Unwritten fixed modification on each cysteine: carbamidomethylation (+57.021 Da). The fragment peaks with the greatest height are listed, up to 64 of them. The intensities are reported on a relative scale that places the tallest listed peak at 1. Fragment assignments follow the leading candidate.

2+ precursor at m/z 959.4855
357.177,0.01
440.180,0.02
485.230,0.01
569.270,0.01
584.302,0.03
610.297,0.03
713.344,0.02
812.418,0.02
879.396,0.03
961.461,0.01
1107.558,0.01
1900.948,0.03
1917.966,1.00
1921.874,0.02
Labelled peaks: 357.177 [b3], 485.230 [b4], 584.302 [b5], 610.297 [y6], 713.344 [b6], 812.418 [b7], 879.396 [y9], 1917.966 [precursor]
Proposed peptide: NLEQVEVVKGPDSAYGGR, high
Modified residues: none | Elemental formula: C82H132N24O29 | Intensity explained: 91% | Cleavages seen: 7 of 17 | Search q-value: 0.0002 | From protein: TonB-dependent receptor (CCNA_00028, A0A0H3C5S7) | Specificity: one end was not made by the enzyme | Order taken from the database: N1-E3, V8-K9, G10-D12, S13-R18

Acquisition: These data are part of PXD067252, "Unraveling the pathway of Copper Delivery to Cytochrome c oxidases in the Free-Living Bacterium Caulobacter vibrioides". The sample was taken from Caulobacter vibrioides NA1000. The sample: strain: NA1000; material: whole cells. Digest: trypsin. These spectra were measured on timsTOF Pro.